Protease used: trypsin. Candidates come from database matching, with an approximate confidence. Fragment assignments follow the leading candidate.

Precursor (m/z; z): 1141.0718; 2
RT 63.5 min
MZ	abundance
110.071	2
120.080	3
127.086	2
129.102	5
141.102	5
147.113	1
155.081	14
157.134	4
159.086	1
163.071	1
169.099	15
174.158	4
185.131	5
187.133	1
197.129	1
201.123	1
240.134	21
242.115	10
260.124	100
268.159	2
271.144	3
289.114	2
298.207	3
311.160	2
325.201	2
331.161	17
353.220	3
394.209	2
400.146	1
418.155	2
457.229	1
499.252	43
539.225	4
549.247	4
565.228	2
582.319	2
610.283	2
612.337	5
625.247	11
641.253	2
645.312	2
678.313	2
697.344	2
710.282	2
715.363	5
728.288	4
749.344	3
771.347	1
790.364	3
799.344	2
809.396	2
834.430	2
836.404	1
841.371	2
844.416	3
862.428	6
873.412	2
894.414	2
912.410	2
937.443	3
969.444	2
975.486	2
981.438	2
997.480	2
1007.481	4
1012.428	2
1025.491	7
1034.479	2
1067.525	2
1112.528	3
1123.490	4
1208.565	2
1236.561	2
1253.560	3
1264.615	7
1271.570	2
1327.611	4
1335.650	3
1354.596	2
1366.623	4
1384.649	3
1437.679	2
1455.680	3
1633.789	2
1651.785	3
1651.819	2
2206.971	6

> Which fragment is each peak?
{"y2": 163.071, "y3": 260.124, "y4": 331.161, "y6": 499.252, "y7": 612.337, "b2": 185.131, "b3": 298.207, "b8": 715.363, "b9": 862.428, "b10": 1025.491, "b11": 1112.528, "b13": 1327.611, "b14": 1384.649, "b15": 1455.680, "y3-H2O": 242.115, "b7-H2O": 582.319, "b8-H2O": 697.344, "b9-H2O": 844.416, "b10-H2O": 1007.481, "b12-H2O": 1208.565, "b14-H2O": 1366.623, "b15-H2O": 1437.679, "b17-H2O": 1651.785, "a2": 157.134, "int(PG-CO)": 127.086, "int(PA-CO)": 141.102, "int(PG)": 155.081, "int(PA)": 169.099, "int(IS)": 201.123, "int(PAA)": 240.134, "int(LPAA)": 353.220, "int(PAAPG)": 394.209, "F immonium": 120.080}

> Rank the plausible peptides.
#1 AIISGSADFYSNTGALTLPAAPGS - 99%

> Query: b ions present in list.
b2, b3, b8, b9, b10, b11, b13, b14 and b15.

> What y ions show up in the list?
y2, y3, y4, y6 and y7.

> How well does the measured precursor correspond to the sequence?
The theoretical m/z is 1141.0710, which gives an error of +0.7 ppm.